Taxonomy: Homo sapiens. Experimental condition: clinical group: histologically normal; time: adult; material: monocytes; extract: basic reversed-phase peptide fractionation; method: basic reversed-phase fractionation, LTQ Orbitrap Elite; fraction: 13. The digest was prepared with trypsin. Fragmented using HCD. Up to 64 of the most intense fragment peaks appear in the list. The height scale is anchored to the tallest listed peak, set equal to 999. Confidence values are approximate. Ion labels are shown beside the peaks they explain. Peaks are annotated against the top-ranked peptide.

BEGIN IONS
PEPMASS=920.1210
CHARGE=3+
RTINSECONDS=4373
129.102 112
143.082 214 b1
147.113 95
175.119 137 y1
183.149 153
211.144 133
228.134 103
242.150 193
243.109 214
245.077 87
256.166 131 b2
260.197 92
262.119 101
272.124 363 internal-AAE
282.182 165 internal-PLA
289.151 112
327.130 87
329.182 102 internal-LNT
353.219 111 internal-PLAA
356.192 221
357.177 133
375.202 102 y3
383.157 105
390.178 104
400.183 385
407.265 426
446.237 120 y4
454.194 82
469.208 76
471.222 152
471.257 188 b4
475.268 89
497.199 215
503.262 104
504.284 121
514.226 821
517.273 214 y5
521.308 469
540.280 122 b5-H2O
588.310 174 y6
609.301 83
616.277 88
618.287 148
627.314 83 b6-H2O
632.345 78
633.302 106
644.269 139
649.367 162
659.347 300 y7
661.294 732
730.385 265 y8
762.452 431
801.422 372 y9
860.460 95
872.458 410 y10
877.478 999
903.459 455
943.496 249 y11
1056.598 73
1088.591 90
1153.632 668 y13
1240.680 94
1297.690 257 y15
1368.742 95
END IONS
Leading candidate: (+43.01)-VLNTSSLESATDEAGSPLAAAAAAAAAER, very high
Molecular formula: C113H188N34O46
Precursor mass error: -0.2 ppm
Matched intensity: 35%
Cleavages seen: 15 of 28
From protein: Neurobeachin-like protein 2 (NBEAL2, Q6ZNJ1)
Protein positions: 1632-1660
Taxon: Homo sapiens